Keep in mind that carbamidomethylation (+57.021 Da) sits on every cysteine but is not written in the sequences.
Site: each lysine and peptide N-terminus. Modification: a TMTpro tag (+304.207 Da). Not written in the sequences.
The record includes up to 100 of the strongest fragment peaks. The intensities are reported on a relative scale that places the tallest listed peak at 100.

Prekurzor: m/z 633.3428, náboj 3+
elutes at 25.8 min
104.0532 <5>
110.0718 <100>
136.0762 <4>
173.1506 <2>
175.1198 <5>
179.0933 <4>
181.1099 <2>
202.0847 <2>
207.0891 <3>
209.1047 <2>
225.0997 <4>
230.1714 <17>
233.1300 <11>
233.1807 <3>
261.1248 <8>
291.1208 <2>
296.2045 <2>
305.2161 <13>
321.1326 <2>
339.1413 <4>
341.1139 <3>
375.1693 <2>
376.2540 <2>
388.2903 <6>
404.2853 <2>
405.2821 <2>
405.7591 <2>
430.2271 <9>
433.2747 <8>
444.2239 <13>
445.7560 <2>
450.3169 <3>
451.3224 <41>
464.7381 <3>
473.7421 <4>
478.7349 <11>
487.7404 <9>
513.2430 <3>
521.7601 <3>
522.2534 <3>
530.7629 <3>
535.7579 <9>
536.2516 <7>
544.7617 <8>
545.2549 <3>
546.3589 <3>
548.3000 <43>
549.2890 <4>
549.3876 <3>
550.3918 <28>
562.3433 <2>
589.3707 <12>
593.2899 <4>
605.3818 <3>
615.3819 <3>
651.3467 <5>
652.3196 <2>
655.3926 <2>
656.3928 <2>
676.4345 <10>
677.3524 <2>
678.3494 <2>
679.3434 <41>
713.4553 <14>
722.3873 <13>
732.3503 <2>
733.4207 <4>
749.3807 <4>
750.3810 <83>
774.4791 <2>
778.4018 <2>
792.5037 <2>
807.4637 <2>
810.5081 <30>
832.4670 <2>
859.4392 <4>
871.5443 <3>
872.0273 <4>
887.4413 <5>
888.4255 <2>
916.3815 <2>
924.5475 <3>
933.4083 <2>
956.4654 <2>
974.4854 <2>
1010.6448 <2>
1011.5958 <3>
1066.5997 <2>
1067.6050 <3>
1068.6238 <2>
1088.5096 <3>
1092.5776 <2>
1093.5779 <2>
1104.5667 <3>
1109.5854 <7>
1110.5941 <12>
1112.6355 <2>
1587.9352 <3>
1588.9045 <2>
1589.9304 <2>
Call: QDMAHSNPYVK 0.99
Chemical formula: C71[13C]14H134N18[15N]4O24S
Cleavages seen: 10 of 10
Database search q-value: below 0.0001
Organism: Mus musculus
Measured neutral mass: 1897.007 Da
Order not fixed by the main ion series: none
Marked peaks:
m/z 451.3224: y1
m/z 550.3918: y2
m/z 713.4553: y3
m/z 810.5081: y4
m/z 405.7591: y4^2
m/z 924.5475: y5
m/z 433.2747: b1
m/z 548.3000: b2
m/z 679.3434: b3
m/z 750.3810: b4
m/z 887.4413: b5
m/z 444.2239: b5^2
m/z 487.7404: b6^2
m/z 1088.5096: b7
m/z 544.7617: b7^2
m/z 593.2899: b8^2
m/z 956.4654: b6-H2O
m/z 478.7349: b6-H2O^2
m/z 535.7579: b7-H2O^2
m/z 536.2516: b7-NH3^2
m/z 405.2821: a1
m/z 651.3467: a3
m/z 722.3873: a4
m/z 181.1099: AH-CO internal
m/z 202.0847: SN internal
m/z 207.0891: HS-H2O internal
m/z 209.1047: AH internal
m/z 225.0997: HS internal
m/z 233.1300: PY-CO internal
m/z 261.1248: PY internal
m/z 321.1326: HSN-H2O internal
m/z 339.1413: HSN internal
m/z 375.1693: NPY internal
m/z 104.0532: immonium M
m/z 110.0718: immonium H
m/z 136.0762: immonium Y
m/z 305.2161: intact tag

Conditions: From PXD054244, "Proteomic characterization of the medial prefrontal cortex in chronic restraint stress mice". The sample was sourced from Mus musculus. Sample conditions: material: medial prefrontal cortex. Peptides were generated by digestion with trypsin. Run on Orbitrap Fusion Lumos.